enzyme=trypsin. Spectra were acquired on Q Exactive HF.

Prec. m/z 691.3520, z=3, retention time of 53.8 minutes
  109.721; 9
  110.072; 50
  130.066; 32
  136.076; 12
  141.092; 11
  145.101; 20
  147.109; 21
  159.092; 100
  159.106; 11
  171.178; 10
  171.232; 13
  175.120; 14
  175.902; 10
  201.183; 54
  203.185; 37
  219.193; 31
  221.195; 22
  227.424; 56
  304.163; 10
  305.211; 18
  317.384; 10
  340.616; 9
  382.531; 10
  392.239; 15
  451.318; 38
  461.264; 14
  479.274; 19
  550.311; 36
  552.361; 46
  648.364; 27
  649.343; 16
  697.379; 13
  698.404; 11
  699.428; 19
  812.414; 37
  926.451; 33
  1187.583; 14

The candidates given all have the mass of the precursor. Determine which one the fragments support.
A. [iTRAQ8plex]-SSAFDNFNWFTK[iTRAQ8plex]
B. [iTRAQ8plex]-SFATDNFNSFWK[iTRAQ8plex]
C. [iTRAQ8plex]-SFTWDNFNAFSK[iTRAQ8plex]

The answer is A. How many b and y ions match? 10 for A, 2 for B and 2 for C.

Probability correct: 0.90
Ion assignments: 159.092 = imm W, 552.361 = y2, 451.318 = y1, 812.414 = b5, 550.311 = b3, 926.451 = b6, 479.274 = b2, 699.428 = y3, 305.211 = intact tag, 392.239 = b1, 1187.583 = b8, 461.264 = b2-H2O, 697.379 = b4